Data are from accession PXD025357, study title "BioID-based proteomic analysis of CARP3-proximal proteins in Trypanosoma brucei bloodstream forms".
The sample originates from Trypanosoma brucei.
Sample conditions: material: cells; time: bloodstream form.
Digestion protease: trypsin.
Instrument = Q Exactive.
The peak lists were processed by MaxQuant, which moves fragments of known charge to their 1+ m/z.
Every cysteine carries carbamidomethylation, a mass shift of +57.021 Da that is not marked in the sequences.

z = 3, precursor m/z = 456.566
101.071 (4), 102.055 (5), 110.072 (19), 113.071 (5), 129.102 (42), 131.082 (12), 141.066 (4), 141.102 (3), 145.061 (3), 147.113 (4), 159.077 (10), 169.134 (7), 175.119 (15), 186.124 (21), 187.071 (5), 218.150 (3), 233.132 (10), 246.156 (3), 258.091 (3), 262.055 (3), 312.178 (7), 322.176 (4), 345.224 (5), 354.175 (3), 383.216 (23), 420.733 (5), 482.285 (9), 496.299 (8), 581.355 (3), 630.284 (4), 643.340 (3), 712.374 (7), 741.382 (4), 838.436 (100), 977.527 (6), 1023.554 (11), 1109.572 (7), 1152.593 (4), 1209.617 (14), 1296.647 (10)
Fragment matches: 102.055 Imm-E, 110.072 Imm-H, 131.082 a2, 141.066 b2-H2O, 145.061 internal SG, 159.077 b2, 175.119 y1, 186.124 internal GK, 187.071 internal GE, 233.132 y4-NH3²⁺, 246.156 y2, 258.091 internal PC, 345.224 y3, 482.285 y4, 581.355 y5, 741.382 y6, 838.436 y7, 1023.554 y9, 1152.593 y10, 1209.617 y11, 1296.647 y12
Sequence: ASGEGKPCVHVAR (firm)
PTMs: only the fixed ones
Chemical formula: C56H94N20O18S
Calculated mass: 1366.6776 Da
Share of listed intensity explained: 65%
Cleavages seen: 11 of 12
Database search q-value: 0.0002
Source protein: Inosine-adenosine-guanosine-nucleoside hydrolase (Tb03.27C5.420, Q57ZL6)
Stretches of unproven order: G5-K6